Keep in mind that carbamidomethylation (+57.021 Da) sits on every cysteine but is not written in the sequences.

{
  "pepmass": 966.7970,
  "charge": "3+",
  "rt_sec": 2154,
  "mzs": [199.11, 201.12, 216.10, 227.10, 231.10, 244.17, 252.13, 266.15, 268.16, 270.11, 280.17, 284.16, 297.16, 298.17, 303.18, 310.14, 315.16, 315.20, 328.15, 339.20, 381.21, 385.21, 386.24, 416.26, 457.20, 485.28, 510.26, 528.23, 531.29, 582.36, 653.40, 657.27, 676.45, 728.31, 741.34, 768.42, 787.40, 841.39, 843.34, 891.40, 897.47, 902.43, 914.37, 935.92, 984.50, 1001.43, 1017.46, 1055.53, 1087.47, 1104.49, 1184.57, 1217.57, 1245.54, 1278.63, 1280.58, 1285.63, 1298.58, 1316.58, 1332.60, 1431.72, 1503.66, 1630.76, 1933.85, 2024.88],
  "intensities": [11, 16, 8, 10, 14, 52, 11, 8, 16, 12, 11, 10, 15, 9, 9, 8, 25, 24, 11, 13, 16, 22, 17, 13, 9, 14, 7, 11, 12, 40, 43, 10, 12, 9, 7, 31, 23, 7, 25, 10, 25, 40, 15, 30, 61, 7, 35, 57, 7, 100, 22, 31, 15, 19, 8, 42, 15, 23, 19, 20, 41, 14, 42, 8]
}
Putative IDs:
* VTTTPETEAEADAPTVTEASEDAPVAAPK (prob. 0.99)
Mods: none; Formula: C122H196N30O51; Share of listed intensity explained: 45%; Protein match: Plastid ribosomal protein L19 (LOC112273357, A0A2K1IVI1); Protein positions: 75-103; Observed mass: 2897.369 Da; Cleavage: one end was not made by the enzyme; Stretches of unproven order: V1-T2, T3-D12, P14-V16, P24-V25, P28-K29
Interpreted peaks: 244.17 [y2], 315.20 [y3], 386.24 [y4], 582.36 [y6], 653.40 [y7], 768.42 [y8], 897.47 [y9], 984.50 [y10], 1055.53 [y11], 1184.57 [y12], 1285.63 [y13], 201.12 [b2], 1245.54 [b12], 1316.58 [b13], 298.17 [y3-NH3], 284.16 [b3-H2O], 385.21 [b4-H2O], 841.39 [b8-H2O], 1298.58 [b13-H2O], 268.16 [internal APV], 310.14 [internal TPE-H2O], 328.15 [internal TPE], 339.20 [internal APVA], 528.23 [internal PETEA], 657.27 [internal PETEAE]

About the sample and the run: Protonema extracts; anti-GFP (GFP-Trap) immunoprecipitation of Citrine-tagged AARE; SDS-PAGE band excision or on-bead trypsin digestion, C18 StageTips; nanoLC-MS/MS on Orbitrap Q Exactive Plus; Mascot and MaxQuant label-free quantification. Sample conditions: organism: Physcomitrella patens. Protease used: trypsin.